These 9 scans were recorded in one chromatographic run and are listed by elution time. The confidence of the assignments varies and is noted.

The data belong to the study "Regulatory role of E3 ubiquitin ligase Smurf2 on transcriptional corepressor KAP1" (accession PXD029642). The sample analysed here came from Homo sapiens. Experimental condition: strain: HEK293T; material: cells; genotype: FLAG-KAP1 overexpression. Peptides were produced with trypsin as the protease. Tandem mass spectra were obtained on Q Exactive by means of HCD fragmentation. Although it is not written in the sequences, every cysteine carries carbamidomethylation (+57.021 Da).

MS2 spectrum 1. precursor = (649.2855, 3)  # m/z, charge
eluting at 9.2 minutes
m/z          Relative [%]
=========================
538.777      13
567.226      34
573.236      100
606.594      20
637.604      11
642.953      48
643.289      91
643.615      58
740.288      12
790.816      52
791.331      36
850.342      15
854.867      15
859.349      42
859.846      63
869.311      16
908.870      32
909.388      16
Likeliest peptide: KVHTEEKSHECSECGK picked at isotope +1 (confidence 0.80)
Precursor neutral mass: 1944.835 Da (M+1 peak)
Fragment matches: 869.311 y(7)+, 740.288 y(12)++, 790.816 y(13)++, 859.349 y(14)++, 573.236 y(14)+++, 908.870 y(15)++, 538.777 b(9)++, 850.342 y(14)-H2O++, 642.953 parent-H2O+++, 643.289 parent-NH3+++, 859.846 y(14)++ 13C

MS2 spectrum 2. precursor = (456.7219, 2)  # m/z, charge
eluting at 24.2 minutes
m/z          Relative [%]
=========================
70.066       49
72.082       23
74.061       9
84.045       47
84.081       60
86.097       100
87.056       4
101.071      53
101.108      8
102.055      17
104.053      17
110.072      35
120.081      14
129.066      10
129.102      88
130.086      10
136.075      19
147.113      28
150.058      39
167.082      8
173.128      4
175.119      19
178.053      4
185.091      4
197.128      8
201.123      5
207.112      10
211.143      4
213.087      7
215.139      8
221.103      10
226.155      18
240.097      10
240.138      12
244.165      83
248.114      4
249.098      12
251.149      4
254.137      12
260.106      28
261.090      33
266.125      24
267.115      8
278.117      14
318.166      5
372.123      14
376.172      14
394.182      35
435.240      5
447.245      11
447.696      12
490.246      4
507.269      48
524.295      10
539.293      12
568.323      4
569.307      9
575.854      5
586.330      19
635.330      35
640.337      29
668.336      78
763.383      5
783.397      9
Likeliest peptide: HQQLQQM (confidence 0.95)
Chemical formula: C37H61N13O12S
Theoretical neutral mass: 911.4283 Da
Bond coverage: 5 of 6
Protein: E3 ubiquitin-protein ligase TRIM33 (TRIM33, Q9UPN9)
Precursor neutral mass: 911.429 Da
Residues the ladder does not order: H1-Q2
Fragment matches: 150.058 y(1)+, 278.117 y(2)+, 266.125 b(2)+, 394.182 b(3)+, 507.269 b(4)+, 254.137 b(4)++, 635.330 b(5)+, 318.166 b(5)++, 763.383 b(6)+, 260.106 y(2)-H2O+, 261.090 y(2)-NH3+, 248.114 b(2)-H2O+, 249.098 b(2)-NH3+, 376.172 b(3)-H2O+, 490.246 b(4)-NH3+, 84.045 immonium Q-NH3, 86.097 immonium L/I, 101.071 immonium Q, 104.053 immonium M, 110.072 immonium H

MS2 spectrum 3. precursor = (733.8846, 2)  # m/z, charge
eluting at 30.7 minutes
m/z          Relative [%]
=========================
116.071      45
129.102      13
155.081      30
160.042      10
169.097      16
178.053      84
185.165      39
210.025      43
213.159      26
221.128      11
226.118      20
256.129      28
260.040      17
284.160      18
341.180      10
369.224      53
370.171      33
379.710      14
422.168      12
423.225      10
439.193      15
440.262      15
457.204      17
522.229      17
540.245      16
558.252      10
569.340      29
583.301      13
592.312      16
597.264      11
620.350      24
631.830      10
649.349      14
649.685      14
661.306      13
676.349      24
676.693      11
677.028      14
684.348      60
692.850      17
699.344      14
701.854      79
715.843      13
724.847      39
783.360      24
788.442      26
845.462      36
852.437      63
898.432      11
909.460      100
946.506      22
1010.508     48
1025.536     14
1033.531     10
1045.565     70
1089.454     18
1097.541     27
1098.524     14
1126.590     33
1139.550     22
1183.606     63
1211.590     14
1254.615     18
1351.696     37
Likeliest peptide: IVAERPGTNSTGPAP (confidence 0.75)
Precursor neutral mass: 1465.755 Da
Fragment matches: 116.071 y(1)+, 284.160 y(3)+, 341.180 y(4)+, 898.432 y(10)+, 1254.615 y(13)+, 213.159 b(2)+, 569.340 b(5)+, 1025.536 b(10)+, 1126.590 b(11)+, 1183.606 b(12)+, 592.312 b(12)++, 1351.696 b(14)+, 676.349 b(14)++, 169.097 y(2)-H2O+, 783.360 y(9)-H2O+, 583.301 b(12)-H2O++, 631.830 b(13)-H2O++, 185.165 a(2)+, 226.118 int. GPA, 256.129 int. PGT, 370.171 int. PGTN, 457.204 int. PGTNS, 558.252 int. PGTNST

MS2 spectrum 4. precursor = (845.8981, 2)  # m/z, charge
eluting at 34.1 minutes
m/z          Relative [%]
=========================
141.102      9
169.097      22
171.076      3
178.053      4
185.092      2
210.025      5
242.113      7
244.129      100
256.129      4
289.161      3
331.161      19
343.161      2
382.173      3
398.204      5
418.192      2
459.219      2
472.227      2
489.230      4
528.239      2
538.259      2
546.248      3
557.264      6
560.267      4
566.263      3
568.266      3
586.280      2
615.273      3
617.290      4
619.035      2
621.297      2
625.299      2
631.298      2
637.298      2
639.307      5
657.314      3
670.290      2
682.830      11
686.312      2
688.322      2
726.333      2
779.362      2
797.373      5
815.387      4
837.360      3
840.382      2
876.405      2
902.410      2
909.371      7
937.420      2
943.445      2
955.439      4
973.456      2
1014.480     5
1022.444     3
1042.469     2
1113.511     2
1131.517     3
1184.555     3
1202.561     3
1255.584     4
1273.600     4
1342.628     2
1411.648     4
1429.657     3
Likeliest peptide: STAPSAAASASASAAASSPAG (confidence 0.99)
Chemical formula: C67H111N21O30
Theoretical neutral mass: 1689.7806 Da
Bond coverage: 10 of 20
Protein: Transcription intermediary factor 1-beta (TRIM28, Q13263)
Precursor neutral mass: 1689.782 Da
Residues the ladder does not order: S1-A7, S9-A10, S11-A12, P19-G21
Fragment matches: 244.129 y(3)+, 331.161 y(4)+, 418.192 y(5)+, 489.230 y(6)+, 560.267 y(7)+, 631.298 y(8)+, 876.405 y(11)+, 586.280 b(7)+, 657.314 b(8)+, 815.387 b(10)+, 973.456 b(12)+, 1131.517 b(14)+, 1202.561 b(15)+, 1273.600 b(16)+, 171.076 b(2)-H2O+, 242.113 b(3)-H2O+, 568.266 b(7)-H2O+, 639.307 b(8)-H2O+, 726.333 b(9)-H2O+, 797.373 b(10)-H2O+, 955.439 b(12)-H2O+, 1042.469 b(13)-H2O+, 1113.511 b(14)-H2O+, 1184.555 b(15)-H2O+, 1255.584 b(16)-H2O+, 1342.628 b(17)-H2O+, 1429.657 b(18)-H2O+, 141.102 int. AP-CO, 169.097 int. AP, 185.092 int. PS, 256.129 int. APS, 343.161 int. ASSP, 398.204 int. PSAAA

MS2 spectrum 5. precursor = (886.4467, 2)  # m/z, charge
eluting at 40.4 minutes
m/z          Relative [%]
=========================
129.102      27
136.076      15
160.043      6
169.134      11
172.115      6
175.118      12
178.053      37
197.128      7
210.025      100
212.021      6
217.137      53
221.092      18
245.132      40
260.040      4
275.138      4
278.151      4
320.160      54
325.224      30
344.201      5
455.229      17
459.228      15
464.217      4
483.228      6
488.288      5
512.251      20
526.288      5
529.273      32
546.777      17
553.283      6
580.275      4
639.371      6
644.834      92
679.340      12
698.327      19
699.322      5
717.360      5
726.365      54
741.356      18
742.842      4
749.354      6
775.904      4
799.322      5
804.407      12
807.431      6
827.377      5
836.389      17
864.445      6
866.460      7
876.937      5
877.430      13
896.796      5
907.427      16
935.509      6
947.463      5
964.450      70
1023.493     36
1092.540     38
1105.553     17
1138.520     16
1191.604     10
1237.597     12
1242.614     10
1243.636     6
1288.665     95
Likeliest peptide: YGVYPVKGASGYPGAER picked at isotope +1 (confidence 0.99)
Chemical formula: C81H119N21O24
Theoretical neutral mass: 1769.8737 Da
Bond coverage: 12 of 16
Protein: Zinc finger protein 738 (ZNF738, Q8NE65)
Precursor neutral mass: 1770.879 Da (M+1 peak)
Residues the ladder does not order: G11-Y12, P13-E16
Fragment matches: 175.118 y(1)+, 529.273 y(5)+, 749.354 y(7)+, 836.389 y(8)+, 907.427 y(9)+, 964.450 y(10)+, 1092.540 y(11)+, 546.777 y(11)++, 1191.604 y(12)+, 1288.665 y(13)+, 644.834 y(13)++, 726.365 y(14)++, 775.904 y(15)++, 804.407 y(16)++, 221.092 b(2)+, 320.160 b(3)+, 483.228 b(4)+, 580.275 b(5)+, 679.340 b(6)+, 807.431 b(7)+, 864.445 b(8)+, 935.509 b(9)+, 1242.614 b(12)+, 512.251 y(5)-NH3+, 717.360 y(14)-H2O++, 455.229 a(4)+, 876.937 parent-H2O++, 877.430 parent-NH3++, 169.134 int. PV-CO, 197.128 int. PV, 325.224 int. PVK, 488.288 int. YPVK, 136.076 immonium Y

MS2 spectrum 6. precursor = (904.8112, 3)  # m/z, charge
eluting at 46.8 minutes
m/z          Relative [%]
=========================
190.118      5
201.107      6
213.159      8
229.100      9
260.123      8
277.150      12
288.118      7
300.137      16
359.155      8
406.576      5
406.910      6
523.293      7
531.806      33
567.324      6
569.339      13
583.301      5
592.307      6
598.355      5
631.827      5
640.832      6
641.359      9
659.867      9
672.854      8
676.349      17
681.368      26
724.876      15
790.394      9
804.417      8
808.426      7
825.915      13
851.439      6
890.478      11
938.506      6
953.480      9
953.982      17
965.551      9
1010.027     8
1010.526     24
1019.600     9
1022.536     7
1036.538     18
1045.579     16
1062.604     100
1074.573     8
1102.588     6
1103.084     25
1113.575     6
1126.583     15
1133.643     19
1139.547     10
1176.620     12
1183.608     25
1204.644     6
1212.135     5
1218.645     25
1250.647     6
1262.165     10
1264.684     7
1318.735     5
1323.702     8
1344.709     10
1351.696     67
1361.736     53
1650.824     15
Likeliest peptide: SAEAFGKIVAERPGTN(+0.98)STGPAPMAPPR picked at isotope +2 (confidence 0.45) / SAEAFGKIVAERPGTNSTGPAPMAPPR picked at isotope +3 (confidence 0.15)
Precursor neutral mass: 2711.412 Da (M+2 peak)
Fragment matches (top candidate): 953.982 y(19)++, 1010.526 y(20)++, 1074.573 y(21)++, 1103.084 y(22)++, 1176.620 y(23)++, 1212.135 y(24)++, 808.426 y(24)+++, 851.439 y(25)+++, 288.118 b(3)+, 359.155 b(4)+, 260.123 a(3)+

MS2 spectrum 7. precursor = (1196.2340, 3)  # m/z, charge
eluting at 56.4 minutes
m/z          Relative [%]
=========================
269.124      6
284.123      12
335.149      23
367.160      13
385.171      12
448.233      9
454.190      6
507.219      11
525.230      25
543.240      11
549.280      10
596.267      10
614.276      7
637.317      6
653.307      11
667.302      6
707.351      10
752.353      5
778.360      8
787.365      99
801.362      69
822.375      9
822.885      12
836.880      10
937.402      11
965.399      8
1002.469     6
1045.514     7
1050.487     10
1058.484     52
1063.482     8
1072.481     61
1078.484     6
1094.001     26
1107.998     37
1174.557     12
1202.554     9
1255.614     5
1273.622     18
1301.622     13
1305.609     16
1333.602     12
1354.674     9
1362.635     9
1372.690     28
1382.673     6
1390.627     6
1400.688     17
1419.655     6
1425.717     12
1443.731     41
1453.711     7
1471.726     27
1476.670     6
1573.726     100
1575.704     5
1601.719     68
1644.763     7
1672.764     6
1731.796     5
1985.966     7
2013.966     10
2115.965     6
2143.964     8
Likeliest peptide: LASPSGSTSSGLEVVAPEGT(+27.99)SAPGGGPGTLDDSATICR (confidence 0.65) / LASPSGSTSSGLEVVAPEGTS(+27.99)APGGGPGTLDDSATICR (confidence 0.10)
Precursor neutral mass: 3585.680 Da
Fragment matches (top candidate): 335.149 y(2)+, 448.233 y(3)+, 549.280 y(4)+, 707.351 y(6)+, 822.375 y(7)+, 937.402 y(8)+, 1050.487 y(9)+, 1305.609 y(12)+, 653.307 y(12)++, 1362.635 y(13)+, 1419.655 y(14)+, 1476.670 y(15)+, 1573.726 y(16)+, 787.365 y(16)++, 1644.763 y(17)+, 822.885 y(17)++, 1731.796 y(18)+, 2143.964 y(22)+, 1072.481 y(22)++, 1107.998 y(23)++, 1045.514 b(12)+, 1174.557 b(13)+, 1273.622 b(14)+, 1372.690 b(15)+, 1443.731 b(16)+, 2013.966 b(22)+, 596.267 y(11)-NH3++, 778.360 y(16)-H2O++, 1063.482 y(22)-H2O++, 1255.614 b(14)-H2O+, 1354.674 b(15)-H2O+, 1425.717 b(16)-H2O+, 1985.966 a(22)+, 269.124 int. PGGG, 284.123 int. PEG, 385.171 int. T(+27.99)SAP

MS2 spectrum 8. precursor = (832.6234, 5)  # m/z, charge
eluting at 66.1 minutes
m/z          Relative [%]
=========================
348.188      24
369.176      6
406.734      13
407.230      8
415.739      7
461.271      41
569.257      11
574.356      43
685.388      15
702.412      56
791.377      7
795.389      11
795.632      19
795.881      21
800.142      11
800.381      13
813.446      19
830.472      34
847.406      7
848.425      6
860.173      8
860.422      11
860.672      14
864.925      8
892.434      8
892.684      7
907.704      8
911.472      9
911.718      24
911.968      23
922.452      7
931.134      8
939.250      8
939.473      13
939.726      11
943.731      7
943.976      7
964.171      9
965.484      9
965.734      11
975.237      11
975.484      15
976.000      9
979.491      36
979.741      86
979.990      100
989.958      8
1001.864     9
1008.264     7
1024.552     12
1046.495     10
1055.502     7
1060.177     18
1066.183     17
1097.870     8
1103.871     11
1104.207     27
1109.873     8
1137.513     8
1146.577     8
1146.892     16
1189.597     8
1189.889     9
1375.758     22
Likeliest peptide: ELGSQGGHFNQLVFTHEDLPTLSHHPSFTLQQIINSK picked at isotope +2 (confidence 0.60)
Precursor neutral mass: 4158.081 Da (M+2 peak)
Fragment matches: 348.188 y(3)+, 461.271 y(4)+, 574.356 y(5)+, 702.412 y(6)+, 830.472 y(7)+, 415.739 y(7)++, 1375.758 y(12)+, 1024.552 y(18)++, 1055.502 b(19)++, 1109.873 b(30)+++, 685.388 y(6)-NH3+, 813.446 y(7)-NH3+, 406.734 y(7)-H2O++, 407.230 y(7)-NH3++, 369.176 b(4)-H2O+, 1137.513 b(11)-H2O+, 569.257 b(11)-H2O++, 989.958 b(18)-H2O++, 1046.495 b(19)-H2O++

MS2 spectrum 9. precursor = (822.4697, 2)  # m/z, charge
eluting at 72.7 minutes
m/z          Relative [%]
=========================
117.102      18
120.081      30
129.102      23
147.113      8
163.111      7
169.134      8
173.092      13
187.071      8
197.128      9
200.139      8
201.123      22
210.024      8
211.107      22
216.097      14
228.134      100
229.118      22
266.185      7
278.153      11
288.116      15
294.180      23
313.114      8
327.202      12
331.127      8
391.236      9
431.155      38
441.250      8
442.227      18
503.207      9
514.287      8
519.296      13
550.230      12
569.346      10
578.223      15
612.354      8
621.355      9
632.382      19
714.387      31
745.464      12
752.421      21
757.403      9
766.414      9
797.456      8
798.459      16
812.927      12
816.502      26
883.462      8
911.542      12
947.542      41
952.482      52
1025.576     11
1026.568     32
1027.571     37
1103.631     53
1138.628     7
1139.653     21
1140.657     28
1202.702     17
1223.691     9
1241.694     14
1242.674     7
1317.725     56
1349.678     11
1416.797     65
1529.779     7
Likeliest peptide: VQVDVK(+27.99)MAILQIMK (confidence 0.90)
Chemical formula: C73H130N18O20S2
Theoretical neutral mass: 1642.9150 Da
Bond coverage: 12 of 13
Protein: Transcription intermediary factor 1-beta (TRIM28, Q13263)
Precursor neutral mass: 1642.925 Da
Residues the ladder does not order: V1-Q2
Fragment matches: 147.113 y(1)+, 278.153 y(2)+, 391.236 y(3)+, 519.296 y(4)+, 632.382 y(5)+, 745.464 y(6)+, 816.502 y(7)+, 947.542 y(8)+, 1103.631 y(9)+, 1202.702 y(10)+, 1317.725 y(11)+, 1416.797 y(12)+, 228.134 b(2)+, 327.202 b(3)+, 442.227 b(4)+, 129.102 y(1)-H2O+, 211.107 b(2)-NH3+, 200.139 a(2)+